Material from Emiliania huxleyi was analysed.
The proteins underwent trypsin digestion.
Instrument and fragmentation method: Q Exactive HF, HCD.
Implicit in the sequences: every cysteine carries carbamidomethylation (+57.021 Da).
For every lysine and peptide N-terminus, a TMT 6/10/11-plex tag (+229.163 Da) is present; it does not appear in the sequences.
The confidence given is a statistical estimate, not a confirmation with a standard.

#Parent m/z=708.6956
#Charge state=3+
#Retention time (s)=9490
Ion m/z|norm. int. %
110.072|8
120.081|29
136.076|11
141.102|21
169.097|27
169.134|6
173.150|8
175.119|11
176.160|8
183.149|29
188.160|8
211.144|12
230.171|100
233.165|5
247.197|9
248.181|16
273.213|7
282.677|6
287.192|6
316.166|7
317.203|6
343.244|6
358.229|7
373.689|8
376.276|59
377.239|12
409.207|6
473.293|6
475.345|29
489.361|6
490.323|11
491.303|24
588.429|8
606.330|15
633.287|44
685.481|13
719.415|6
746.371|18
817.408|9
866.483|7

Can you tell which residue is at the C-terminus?
D (aspartate).

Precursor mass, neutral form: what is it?
Neutral mass = 3 × (m/z − 1.00728) = 2123.065 Da.

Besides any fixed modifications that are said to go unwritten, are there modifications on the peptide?
Modifications to report: none.

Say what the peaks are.
491.303,y2 +KD
606.330,y3 +D
719.415,y4 +L
866.483,y5 +F
287.192,b1 +G
633.287,b4 +CGE
746.371,b5 +L
817.408,b6 +A
473.293,y2-H2O
316.166,internal PAF
120.081,Imm-F
230.171,tag ion

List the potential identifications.
#1 GCGELAASDPAFLDKD, probability 0.99